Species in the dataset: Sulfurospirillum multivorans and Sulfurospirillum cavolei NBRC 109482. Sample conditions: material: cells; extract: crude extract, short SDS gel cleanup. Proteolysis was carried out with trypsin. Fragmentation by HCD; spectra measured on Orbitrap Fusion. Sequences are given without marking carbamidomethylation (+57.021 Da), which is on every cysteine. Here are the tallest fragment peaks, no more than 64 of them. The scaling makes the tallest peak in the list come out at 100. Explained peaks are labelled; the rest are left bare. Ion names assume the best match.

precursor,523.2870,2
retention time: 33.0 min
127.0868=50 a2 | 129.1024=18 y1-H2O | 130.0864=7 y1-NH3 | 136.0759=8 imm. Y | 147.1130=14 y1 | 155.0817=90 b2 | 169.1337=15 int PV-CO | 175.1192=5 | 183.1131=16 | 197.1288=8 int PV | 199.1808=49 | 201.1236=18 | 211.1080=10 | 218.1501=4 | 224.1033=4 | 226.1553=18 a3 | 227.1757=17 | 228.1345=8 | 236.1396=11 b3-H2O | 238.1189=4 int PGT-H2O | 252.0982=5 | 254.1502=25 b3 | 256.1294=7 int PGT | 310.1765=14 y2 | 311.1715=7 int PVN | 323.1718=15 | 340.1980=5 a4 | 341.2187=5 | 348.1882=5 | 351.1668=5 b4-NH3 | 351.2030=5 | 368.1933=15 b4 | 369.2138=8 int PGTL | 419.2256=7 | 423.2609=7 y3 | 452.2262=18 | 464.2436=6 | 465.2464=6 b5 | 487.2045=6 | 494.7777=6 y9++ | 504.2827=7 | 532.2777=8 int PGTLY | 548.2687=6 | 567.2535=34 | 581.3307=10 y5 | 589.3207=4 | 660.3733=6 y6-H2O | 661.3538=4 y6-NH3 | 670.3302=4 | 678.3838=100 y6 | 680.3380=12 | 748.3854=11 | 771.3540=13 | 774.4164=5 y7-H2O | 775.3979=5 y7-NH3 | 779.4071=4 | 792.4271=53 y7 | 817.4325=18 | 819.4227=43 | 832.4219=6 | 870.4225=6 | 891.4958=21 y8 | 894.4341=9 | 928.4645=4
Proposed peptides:
  GPVNPGTLYK (confidence 99%)
PTMs: none
Elemental formula: C48H76N12O14
Theoretical neutral mass: 1044.5604 Da
Mass error: -0.9 ppm
Matched intensity: 59%
Residues the ladder does not order: G6-T7
Looks chimeric with: LIASLEANSK (2+), giving b2 227.1757, y3 348.1882, y4 419.2256, y5 548.2687, y7 748.3854, y8 819.4227